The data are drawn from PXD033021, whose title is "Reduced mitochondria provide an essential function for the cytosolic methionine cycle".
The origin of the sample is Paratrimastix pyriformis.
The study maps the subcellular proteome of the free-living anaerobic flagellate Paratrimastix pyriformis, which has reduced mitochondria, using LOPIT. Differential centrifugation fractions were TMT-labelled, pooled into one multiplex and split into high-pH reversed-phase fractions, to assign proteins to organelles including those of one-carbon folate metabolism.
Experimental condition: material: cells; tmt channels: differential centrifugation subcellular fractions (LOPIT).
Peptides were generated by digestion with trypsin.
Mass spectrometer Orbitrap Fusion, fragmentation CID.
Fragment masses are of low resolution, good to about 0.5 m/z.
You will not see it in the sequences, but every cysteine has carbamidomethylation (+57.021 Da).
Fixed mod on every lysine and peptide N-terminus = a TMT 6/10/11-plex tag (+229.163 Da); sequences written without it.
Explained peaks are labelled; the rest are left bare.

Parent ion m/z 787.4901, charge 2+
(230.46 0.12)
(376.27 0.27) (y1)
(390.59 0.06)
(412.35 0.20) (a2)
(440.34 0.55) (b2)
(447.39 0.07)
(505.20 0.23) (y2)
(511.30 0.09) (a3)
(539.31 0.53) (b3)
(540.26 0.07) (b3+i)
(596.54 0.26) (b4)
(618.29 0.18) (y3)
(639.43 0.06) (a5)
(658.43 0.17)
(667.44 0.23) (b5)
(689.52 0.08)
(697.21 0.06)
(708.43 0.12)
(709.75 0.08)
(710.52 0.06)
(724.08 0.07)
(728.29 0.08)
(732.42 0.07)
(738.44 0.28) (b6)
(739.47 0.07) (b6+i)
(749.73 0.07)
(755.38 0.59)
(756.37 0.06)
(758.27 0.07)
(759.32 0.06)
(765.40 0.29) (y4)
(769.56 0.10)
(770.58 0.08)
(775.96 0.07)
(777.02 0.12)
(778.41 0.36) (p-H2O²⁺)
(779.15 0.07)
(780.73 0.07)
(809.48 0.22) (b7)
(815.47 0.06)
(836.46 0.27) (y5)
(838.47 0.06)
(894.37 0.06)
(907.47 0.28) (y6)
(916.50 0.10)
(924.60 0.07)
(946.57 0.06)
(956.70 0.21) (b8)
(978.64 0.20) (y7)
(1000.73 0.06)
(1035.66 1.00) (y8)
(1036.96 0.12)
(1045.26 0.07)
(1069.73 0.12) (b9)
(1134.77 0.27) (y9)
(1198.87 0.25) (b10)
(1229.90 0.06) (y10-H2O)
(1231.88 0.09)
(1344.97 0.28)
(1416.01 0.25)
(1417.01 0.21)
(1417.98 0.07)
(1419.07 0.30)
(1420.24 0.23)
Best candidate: PLVGAAAFIEK
Confidence: very high, 99%
Modifications: only the fixed ones; Calculated mass: 1572.9645 Da; Backbone bonds with an ion: 9 of 10; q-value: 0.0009; From protein: TatD-related DNase (PAPYR_7304, A0ABQ8UGM0); Residues: 469-479; Observed mass: 1572.966 Da; Order not fixed by the main ion series: P1-L2